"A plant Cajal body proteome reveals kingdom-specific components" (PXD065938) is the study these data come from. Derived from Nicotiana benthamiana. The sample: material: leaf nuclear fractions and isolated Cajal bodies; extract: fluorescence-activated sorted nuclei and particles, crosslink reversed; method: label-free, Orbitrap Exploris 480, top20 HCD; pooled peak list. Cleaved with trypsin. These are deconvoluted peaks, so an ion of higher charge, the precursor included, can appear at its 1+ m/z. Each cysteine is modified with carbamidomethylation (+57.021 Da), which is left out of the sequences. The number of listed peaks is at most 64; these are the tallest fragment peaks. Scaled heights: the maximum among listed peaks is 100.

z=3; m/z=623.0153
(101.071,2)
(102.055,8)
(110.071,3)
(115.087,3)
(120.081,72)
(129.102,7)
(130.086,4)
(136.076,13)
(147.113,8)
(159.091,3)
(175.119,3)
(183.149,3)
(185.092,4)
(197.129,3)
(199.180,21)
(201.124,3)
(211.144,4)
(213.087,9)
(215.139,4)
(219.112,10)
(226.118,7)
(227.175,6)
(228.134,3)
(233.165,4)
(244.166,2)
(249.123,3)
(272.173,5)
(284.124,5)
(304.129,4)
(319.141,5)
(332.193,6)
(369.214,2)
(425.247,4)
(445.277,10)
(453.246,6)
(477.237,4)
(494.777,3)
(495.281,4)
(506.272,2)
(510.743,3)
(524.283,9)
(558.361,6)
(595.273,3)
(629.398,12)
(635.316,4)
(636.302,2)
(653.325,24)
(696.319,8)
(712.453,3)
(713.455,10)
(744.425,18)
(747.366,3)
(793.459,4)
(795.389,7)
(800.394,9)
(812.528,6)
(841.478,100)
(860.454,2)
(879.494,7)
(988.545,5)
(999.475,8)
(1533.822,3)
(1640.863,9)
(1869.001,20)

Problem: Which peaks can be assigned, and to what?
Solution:
- y1, 147.113
- y3, 332.193
- y4, 445.277
- y5, 558.361
- y6, 629.398
- y7, 744.425
- y8, 841.478
- y9, 988.545
- y9++, 494.777
- y16, 1640.863
- b2, 227.175
- b9, 879.494
- y1-H2O, 129.102
- y1-NH3, 130.086
- y2-NH3, 201.124
- a2, 199.180
- IP-CO internal, 183.149
- PD-CO internal, 185.092
- IP internal, 211.144
- PD internal, 213.087
- PQ internal, 226.118
- LN internal, 228.134
- PDA internal, 284.124
- PQGGL internal, 453.246
- PQGGLA internal, 524.283
- imm(Q), 101.071
- imm(E), 102.055
- imm(F), 120.081

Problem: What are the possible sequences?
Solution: LIPQGGLAEFPDAILNAK (confident)

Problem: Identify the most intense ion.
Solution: Peak m/z 841.478 -> y8: the last 8 residues (PDAILNAK), charge 1+.